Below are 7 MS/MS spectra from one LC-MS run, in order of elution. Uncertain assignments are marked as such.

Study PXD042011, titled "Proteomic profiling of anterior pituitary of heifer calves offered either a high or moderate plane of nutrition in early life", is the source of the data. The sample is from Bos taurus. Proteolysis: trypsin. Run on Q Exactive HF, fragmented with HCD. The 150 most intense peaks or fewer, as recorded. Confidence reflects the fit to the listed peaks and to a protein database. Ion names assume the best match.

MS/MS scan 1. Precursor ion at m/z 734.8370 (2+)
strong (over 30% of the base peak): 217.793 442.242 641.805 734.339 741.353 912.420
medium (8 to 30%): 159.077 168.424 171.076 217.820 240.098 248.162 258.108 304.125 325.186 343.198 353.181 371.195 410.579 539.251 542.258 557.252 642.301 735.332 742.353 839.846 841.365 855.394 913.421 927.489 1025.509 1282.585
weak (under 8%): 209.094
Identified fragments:
ion	m/z
y4+	442.242
y7+ +P(ox)GE	741.353
y8+ +N	855.394
y9+ +G	912.420
y10+ +I	1025.509
y13+ +P(ox)GS	1282.585
y13++	641.805
b6+	557.252
b9+ +GNP(ox)	841.365
b6-H2O+	539.251
a2+	159.077
int(P(ox)G)	171.076
int(P(ox)GS-H2O)	240.098
int(P(ox)GS)	258.108
int(P(ox)GSI)	371.195
int(P(ox)GSIGN)	542.258
y13++ isotope	642.301
y7+ isotope	742.353
y9+ isotope	913.421
Candidates: {"GEP(ox)GSIGNP(ox)GEP(ox)GPR": "more likely than not"}

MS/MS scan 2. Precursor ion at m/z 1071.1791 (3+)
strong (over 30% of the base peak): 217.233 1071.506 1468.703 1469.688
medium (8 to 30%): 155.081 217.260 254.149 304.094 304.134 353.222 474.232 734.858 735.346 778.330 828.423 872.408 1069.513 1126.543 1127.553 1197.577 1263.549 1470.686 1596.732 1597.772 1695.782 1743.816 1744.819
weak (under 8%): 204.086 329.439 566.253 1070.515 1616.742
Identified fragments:
ion	m/z
y4+	474.232
y8+	828.423
y11+ +PSG	1069.513
y12+ +G	1126.543
y13+ +A	1197.577
y16+ +P(ox)GT	1468.703
y16++	734.858
y18+ +GA	1596.732
b2+ +GP	155.081
b7+	566.253
b9+ +PD	778.330
b14+	1263.549
b20+	1743.816
b20++	872.408
b18-H2O+	1597.772
int(PGV)	254.149
y11+ isotope	1070.515
y12+ isotope	1127.553
b20+ isotope	1744.819
Candidates: {"GPSGPP(ox)GPDGNKGEPGVVGAP(ox)GTAGPSGPSGLP(ox)GER": "less likely"}

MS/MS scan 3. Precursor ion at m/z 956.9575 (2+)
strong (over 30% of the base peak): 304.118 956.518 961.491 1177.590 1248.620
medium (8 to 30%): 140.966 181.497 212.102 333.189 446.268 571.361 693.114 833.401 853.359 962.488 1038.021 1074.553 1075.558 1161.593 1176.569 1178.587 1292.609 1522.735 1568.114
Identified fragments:
ion	m/z
y3+ +ASR	333.189
y4+ +I	446.268
y9+	961.491
y10+ +L	1074.553
y11+ +S	1161.593
y12+ +S	1248.620
y9+ isotope	962.488
y10+ isotope	1075.558
Candidates: {"GMTTC(cam)LSSLGAQC(cam)VIASR with an M+1 precursor": "highly likely"}
Modified residues: carbamidomethylation on C5 and carbamidomethylation on C13 | Bond coverage: 6 of 17

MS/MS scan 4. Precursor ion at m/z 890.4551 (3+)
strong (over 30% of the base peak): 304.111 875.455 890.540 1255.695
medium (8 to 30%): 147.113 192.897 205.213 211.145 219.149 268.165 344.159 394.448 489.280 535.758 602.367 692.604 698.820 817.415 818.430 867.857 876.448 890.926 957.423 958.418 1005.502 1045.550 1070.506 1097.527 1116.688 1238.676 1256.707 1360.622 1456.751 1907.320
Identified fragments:
ion	m/z
y5+	489.280
y6+ +I	602.367
y8+ +TD	818.430
y9+ +G	875.455
y11+ +GL	1045.550
y13+ +PL	1255.695
y16+ +GGS	1456.751
b12+	957.423
b13+ +I	1070.506
y13-NH3+	1238.676
int(PL)	211.145
int(PLG)	268.165
b12+ isotope	958.418
y13+ isotope	1256.707
Candidates: {"SPGGSSGGEGALIAAGGSPLGLGTDIGGSIR with an M+1 precursor": "highly likely"}
Modified residues: none | Bond coverage: 9 of 30

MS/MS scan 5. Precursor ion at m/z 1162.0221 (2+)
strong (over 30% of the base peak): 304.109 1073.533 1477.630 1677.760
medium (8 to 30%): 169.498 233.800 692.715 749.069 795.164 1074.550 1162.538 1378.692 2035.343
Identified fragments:
ion	m/z
y8+	1073.533
y14+	1677.760
Candidates: {"GWSGQESLSDSDPEMWELLR with an M+1 precursor": "about even"}

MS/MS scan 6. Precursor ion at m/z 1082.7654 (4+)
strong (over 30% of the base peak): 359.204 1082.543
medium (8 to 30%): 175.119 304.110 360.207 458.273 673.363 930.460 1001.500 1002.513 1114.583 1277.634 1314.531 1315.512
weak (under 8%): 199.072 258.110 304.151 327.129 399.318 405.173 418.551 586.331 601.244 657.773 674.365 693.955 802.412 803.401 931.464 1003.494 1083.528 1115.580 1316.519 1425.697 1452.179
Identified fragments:
ion	m/z
y1+ +R	175.119
y3+ +PS	359.204
y4+ +V	458.273
y5+ +Q	586.331
y6+ +S	673.363
y7+ +E	802.412
y8+ +Q	930.460
y9+ +A	1001.500
y10+ +L	1114.583
y11+ +Y	1277.634
b13+	1314.531
b13++	657.773
int(QE)	258.110
int(FQE)	405.173
y3+ isotope	360.207
y6+ isotope	674.365
y8+ isotope	931.464
y10+ isotope	1115.580
Candidates: {"GMFGAHPGHSYGDPPGPPPAQLFQESELFYLAQESQVPSR with an M+2 precursor": "highly likely"}
Modified residues: none | Bond coverage: 11 of 39

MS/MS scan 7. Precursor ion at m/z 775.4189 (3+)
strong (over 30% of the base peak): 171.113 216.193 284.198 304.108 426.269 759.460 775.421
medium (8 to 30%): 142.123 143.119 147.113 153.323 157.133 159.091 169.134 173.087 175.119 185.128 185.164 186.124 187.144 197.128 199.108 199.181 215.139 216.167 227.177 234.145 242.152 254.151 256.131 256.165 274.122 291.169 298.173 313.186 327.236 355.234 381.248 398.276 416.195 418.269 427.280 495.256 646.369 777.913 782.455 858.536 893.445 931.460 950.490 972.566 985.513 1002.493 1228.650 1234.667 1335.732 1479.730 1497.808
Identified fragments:
ion	m/z
y1+ +K	147.113
y2+ +S	234.145
y3+ +G	291.169
y5+ +GF	495.256
y8+ +H(cam)EI	931.460
y9+ +A	1002.493
y11+ +LL	1228.650
y14+ +PTA	1497.808
y15++ +G	777.913
y17++ +C(cam)A	893.445
y19++ +AI	985.513
b2+ +GL	171.113
b3+ +I	284.198
b4+ +A	355.234
b5+ +A	426.269
a2+	143.119
a5+	398.276
prec+++	775.421
int(GPT)	256.131
int(IAA)	256.165
int(AAIC(cam))	416.195
Candidates: {"GLIAAIC(cam)AGPTALLAH(cam)EIGFGSK": "about even", "GLIAAIC(cam)AGPTALLAHE(cam)IGFGSK": "less likely"}